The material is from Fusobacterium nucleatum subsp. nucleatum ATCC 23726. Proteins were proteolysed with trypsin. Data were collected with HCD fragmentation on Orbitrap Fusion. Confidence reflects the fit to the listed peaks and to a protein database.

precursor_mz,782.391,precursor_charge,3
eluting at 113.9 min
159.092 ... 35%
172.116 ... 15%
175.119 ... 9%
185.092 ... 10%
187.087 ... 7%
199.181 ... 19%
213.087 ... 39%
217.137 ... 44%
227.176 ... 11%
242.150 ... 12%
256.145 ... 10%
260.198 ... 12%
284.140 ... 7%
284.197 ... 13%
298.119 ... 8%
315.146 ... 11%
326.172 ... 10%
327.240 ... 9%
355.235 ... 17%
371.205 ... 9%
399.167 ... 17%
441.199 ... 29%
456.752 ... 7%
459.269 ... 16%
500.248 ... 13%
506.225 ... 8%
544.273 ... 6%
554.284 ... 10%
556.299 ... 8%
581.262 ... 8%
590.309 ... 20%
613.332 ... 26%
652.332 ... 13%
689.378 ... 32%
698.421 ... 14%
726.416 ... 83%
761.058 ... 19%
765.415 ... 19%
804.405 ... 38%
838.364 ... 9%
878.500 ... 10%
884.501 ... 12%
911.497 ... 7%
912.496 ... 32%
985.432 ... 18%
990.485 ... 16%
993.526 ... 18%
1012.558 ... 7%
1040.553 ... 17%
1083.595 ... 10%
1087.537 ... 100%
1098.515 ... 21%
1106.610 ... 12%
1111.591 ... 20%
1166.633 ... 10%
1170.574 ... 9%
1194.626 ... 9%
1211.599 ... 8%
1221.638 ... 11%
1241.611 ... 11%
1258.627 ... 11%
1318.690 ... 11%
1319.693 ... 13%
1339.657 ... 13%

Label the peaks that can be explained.
y10 at 1087.537, b6 at 726.416, y8 at 804.405, immonium W at 159.092, y7 at 689.378, b7 at 912.496, b5 at 613.332, y6 at 590.309, b9 at 1111.591, internal IL-CO at 199.181, prec-CH4SO+++ at 761.058, b8 at 1040.553, internal PWD at 399.167, y9 at 990.485, y5 at 459.269, a6 at 698.421, b4 at 500.248, a7 at 884.501, internal WQ at 315.146, b10-NH3 at 1241.611, internal IL at 227.176, b10 at 1258.627, internal PW-CO at 256.145, a9 at 1083.595, b3 at 371.205, b10-CH4SO at 1194.626, y11-CH4SO at 1170.574, y1 at 175.119, b9++ at 556.299, b7++ at 456.752, a8 at 1012.558, internal PW at 284.140, y10++ at 544.273

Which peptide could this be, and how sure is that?
RVDEILWQAM[Oxidation]PWDVMGGVAR (0.99)
Further peaks fit a co-eluting peptide: MIPDIDILNYDIK, 2+, precursor 781.91. Ions: y2 at 260.198, y5 at 652.332, y6 at 765.415, y7 at 878.500, b8 at 911.497, y8 at 993.526, y9 at 1106.610, y10 at 1221.638, y11 at 1318.690